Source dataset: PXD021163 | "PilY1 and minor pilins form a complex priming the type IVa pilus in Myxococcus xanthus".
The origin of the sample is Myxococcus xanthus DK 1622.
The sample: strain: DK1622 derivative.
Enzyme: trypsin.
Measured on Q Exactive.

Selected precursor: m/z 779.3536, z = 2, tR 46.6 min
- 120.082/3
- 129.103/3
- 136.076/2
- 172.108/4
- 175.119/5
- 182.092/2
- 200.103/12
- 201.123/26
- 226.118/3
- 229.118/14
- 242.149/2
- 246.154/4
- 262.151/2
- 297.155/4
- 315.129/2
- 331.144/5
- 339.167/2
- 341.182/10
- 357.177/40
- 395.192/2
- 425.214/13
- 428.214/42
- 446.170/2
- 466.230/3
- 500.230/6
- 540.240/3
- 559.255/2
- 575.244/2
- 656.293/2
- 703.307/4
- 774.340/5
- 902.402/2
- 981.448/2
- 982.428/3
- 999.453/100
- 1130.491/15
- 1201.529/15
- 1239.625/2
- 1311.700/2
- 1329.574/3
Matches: {"DIQAMPQAYDYSR": 0.99}
Mods: none; Theoretical neutral mass: 1556.6929 Da; Explained intensity: 90%; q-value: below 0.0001
Peak labels: 136.076 [Y immonium], 172.108 [int QA-CO], 175.119 [y1], 200.103 [int QA], 201.123 [a2], 226.118 [int PQ], 229.118 [b2], 242.149 [int IQ], 262.151 [y2], 297.155 [int PQA], 331.144 [int QAM], 339.167 [b3-H2O], 357.177 [b3], 425.214 [y3], 428.214 [b4], 500.230 [y8^2+], 540.240 [y4], 559.255 [b5], 575.244 [int PQAYD], 656.293 [y11-H2O^2+], 703.307 [y5], 774.340 [y6], 902.402 [y7], 981.448 [y8-H2O], 982.428 [y8-NH3], 999.453 [y8], 1130.491 [y9], 1201.529 [y10]